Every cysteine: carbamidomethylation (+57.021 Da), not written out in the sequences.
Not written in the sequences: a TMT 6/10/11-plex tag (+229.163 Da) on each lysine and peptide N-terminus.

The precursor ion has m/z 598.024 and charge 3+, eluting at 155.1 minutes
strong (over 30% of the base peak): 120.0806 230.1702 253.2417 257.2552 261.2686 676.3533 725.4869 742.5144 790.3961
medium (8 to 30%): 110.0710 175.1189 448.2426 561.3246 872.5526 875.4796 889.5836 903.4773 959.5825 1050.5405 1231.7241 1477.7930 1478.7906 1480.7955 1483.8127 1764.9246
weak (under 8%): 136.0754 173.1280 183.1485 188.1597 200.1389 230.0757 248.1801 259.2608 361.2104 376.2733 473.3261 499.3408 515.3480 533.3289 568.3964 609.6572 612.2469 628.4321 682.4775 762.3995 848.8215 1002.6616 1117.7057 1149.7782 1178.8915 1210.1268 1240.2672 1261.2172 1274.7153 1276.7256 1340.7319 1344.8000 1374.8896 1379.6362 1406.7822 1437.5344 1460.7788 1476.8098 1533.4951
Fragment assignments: [(175.1189, "y1 +R"), (742.5144, "y4 +PLK"), (889.5836, "y5 +F"), (1002.6616, "y6 +I"), (1231.7241, "y8 +DN"), (1344.8000, "y9 +I"), (361.2104, "b1 +M"), (448.2426, "b2 +S"), (561.3246, "b3 +I"), (676.3533, "b4 +D"), (790.3961, "b5 +N"), (903.4773, "b6 +I"), (1050.5405, "b7 +F"), (515.3480, "y2-17"), (628.4321, "y3-17"), (725.4869, "y4-17"), (872.5526, "y5-17"), (533.3289, "a3"), (762.3995, "a5"), (875.4796, "a6"), (230.0757, "internal DN"), (120.0806, "imm. F"), (230.1702, "whole tag")]
Match: MSIDNIFPLKR
Reliability: 99%
Mods: only the fixed ones
Molecular formula: C76[13C]8H140N18[15N]2O20S
Calculated mass: 1791.0483 Da
Bond coverage: 8 of 10
Protein's organism: Mytilus galloprovincialis
Residues whose order the peaks leave open: P8-K10

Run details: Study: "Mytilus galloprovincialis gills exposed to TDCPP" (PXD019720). Species of origin: Mytilus galloprovincialis. Experimental condition: run type: fraction series; material: gills; mixed conditions: control, solvent control (acetone) and TDCPP 10 µg/L at 7 and 28 days; extract: high pH reversed-phase peptide fraction; fraction: fraction 8. Protease for the digest: trypsin. Acquisition was done on LTQ Orbitrap Elite.